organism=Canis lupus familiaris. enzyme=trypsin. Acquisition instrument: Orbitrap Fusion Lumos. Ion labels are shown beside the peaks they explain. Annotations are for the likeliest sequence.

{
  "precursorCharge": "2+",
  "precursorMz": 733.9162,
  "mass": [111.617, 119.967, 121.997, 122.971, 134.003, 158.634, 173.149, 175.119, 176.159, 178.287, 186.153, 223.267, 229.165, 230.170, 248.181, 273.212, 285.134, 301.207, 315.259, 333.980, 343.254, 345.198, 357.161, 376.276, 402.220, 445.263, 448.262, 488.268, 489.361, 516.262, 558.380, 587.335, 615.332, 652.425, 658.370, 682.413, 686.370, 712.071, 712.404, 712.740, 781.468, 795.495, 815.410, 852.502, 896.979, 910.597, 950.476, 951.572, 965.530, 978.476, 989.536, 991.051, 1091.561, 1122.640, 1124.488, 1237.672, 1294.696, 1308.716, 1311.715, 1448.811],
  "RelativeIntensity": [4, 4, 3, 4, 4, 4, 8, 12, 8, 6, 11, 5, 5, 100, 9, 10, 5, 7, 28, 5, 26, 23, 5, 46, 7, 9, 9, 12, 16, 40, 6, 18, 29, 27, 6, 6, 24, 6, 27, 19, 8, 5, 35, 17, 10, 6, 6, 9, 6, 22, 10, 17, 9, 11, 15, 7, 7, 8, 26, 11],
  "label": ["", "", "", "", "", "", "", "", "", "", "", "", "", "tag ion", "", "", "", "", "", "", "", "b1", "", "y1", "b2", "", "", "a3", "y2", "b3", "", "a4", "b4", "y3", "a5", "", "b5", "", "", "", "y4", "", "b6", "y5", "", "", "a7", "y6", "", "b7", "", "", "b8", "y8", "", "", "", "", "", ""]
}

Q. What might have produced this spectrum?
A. (+229.16)-DGNVAEYLK(+229.16), probability 99%

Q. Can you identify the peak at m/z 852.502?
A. m/z 852.502 corresponds to y5, i.e. the last 5 residues (AEYLK), charge 1+.

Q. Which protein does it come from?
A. RNA-directed DNA polymerase (TMCC3, A0A8C0Q2C8), residues 195 to 203.

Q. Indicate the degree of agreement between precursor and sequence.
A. Calculated m/z 733.9164 implies an error of -0.3 ppm.